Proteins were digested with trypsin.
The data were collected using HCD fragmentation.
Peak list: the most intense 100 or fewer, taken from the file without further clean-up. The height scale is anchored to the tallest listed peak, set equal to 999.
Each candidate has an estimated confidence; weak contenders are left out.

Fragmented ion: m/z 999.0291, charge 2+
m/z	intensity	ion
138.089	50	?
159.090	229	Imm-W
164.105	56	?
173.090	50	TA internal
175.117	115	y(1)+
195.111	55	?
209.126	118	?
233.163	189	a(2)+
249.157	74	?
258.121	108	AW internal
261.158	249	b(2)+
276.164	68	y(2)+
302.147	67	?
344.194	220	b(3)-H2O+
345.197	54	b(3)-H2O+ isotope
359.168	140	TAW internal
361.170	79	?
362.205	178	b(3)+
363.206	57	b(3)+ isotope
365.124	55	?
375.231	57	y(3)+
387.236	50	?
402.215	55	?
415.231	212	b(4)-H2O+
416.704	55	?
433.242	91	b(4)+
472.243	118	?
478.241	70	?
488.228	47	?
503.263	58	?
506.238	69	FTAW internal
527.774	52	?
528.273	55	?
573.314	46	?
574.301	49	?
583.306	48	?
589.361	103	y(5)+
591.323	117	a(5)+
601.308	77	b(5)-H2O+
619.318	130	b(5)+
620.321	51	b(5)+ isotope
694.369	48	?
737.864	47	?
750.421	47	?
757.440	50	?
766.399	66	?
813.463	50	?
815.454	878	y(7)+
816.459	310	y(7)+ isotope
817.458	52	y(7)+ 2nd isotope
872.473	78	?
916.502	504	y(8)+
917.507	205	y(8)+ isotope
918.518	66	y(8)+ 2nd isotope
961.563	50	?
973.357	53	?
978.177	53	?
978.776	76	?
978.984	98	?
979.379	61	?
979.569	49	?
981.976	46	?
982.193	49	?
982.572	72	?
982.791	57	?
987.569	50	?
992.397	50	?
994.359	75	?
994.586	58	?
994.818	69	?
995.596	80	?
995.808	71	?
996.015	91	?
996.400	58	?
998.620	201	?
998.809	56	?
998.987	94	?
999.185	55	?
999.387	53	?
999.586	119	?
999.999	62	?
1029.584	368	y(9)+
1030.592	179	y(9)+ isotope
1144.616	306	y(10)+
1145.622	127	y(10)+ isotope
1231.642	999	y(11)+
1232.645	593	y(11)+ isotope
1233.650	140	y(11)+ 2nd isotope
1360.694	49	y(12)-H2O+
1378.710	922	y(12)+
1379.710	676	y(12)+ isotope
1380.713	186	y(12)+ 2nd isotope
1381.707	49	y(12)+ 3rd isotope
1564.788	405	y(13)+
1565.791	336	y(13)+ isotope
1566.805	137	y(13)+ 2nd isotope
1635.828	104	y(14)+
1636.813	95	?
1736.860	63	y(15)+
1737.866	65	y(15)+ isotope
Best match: LFTAWFSDLTPETLVTR (probable)
Modified residues: none | Molecular formula: C94H141N21O27 | Precursor mass error: +6.5 ppm | Bond coverage: 13 of 16 | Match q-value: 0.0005 | Neutral mass: 1996.044 Da | Order not shown by the fragments: L1-F2, P11-E12, T13-L14